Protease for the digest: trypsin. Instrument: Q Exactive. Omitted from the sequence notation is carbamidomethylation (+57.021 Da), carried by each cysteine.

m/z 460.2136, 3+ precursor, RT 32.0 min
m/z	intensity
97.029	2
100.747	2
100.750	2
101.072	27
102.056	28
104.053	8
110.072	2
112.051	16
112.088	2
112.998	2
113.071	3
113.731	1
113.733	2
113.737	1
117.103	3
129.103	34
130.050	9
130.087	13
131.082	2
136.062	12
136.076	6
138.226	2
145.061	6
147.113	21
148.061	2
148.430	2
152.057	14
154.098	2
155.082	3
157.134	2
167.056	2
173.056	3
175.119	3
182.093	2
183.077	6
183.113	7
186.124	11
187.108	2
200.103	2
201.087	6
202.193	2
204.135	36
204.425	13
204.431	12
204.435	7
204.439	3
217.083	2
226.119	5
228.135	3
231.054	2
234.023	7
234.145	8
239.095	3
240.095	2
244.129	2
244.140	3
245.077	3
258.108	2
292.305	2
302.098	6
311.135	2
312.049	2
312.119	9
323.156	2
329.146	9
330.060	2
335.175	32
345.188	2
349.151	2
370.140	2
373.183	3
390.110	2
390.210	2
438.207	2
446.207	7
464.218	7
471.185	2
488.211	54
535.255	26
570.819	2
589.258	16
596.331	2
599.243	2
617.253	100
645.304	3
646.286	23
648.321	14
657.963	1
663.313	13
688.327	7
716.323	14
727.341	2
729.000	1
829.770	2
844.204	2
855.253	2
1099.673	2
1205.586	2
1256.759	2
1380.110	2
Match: RSEDEVQAEMGK
Confidence in the match: 99%
Error: -0.3 ppm
Cleavages seen: 10 of 11
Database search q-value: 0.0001
Residues the ladder does not order: R1-S2
Fragment annotation:
617.253  b5
488.211  b4
204.135  y2
129.103  y1-H2O
335.175  y3
102.056  imm(E)
101.072  imm(Q)
535.255  y5
646.286  y6-NH3
147.113  y1
589.258  a5
716.323  b6
130.087  y1-NH3
663.313  y6
186.124  y2-H2O
329.146  QAE internal
104.053  imm(M)
446.207  y4-H2O
464.218  y4
688.327  a6
201.087  AE internal
183.077  AE-H2O internal
228.135  VQ internal
645.304  y6-H2O
244.140  b2
373.183  b3
245.077  ED internal
311.135  QAE-H2O internal
471.185  b4-NH3
345.188  a3
112.088  imm(R-NH3)
200.103  QA internal
217.083  SE internal
599.243  b5-H2O
187.108  y2-NH3
323.156  y6-H2O^2